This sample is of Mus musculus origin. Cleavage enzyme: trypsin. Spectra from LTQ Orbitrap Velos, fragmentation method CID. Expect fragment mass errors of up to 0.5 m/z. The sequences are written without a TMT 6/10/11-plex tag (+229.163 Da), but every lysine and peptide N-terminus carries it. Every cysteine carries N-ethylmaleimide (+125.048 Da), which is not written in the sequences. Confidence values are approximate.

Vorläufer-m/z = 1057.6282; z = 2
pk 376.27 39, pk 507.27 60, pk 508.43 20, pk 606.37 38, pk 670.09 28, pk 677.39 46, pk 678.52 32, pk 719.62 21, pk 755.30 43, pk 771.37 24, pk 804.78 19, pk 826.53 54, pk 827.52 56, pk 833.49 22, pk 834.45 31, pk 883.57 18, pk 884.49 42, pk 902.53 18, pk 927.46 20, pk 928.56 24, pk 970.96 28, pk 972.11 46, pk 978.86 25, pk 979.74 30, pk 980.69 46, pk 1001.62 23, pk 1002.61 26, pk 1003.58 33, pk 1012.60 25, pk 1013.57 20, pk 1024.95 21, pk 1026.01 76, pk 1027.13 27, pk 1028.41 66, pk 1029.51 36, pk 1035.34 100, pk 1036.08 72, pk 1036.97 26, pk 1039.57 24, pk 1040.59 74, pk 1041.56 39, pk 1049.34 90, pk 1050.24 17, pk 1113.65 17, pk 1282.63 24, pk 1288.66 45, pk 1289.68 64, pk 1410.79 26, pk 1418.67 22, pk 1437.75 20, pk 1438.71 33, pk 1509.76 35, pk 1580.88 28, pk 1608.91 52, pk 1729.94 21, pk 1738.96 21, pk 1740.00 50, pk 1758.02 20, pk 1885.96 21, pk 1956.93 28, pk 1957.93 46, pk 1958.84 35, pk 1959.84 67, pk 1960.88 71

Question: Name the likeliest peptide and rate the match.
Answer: RVLVETEGPAGVAVMK (99%)

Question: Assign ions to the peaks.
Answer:
y(1)+: 376.27
y(2)+: 507.27
y(2)+ 13C: 508.43
y(3)+: 606.37
b(11)++: 670.09
y(4)+: 677.39
b(12)++: 719.62
b(5)+: 826.53
y(6)+: 833.49
b(6)+: 927.46
y(8)+: 1001.62
b(7)-NH3+: 1039.57
b(8)+: 1113.65
y(11)+: 1288.66
b(12)+: 1437.75
b(15)+: 1738.96

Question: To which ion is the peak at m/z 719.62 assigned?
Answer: The ion observed at m/z 719.62 is b(12)++. It represents the first 12 residues (RVLVETEGPAGV), charge 2+.

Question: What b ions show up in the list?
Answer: b5, b6, b8, b11, b12 and b15.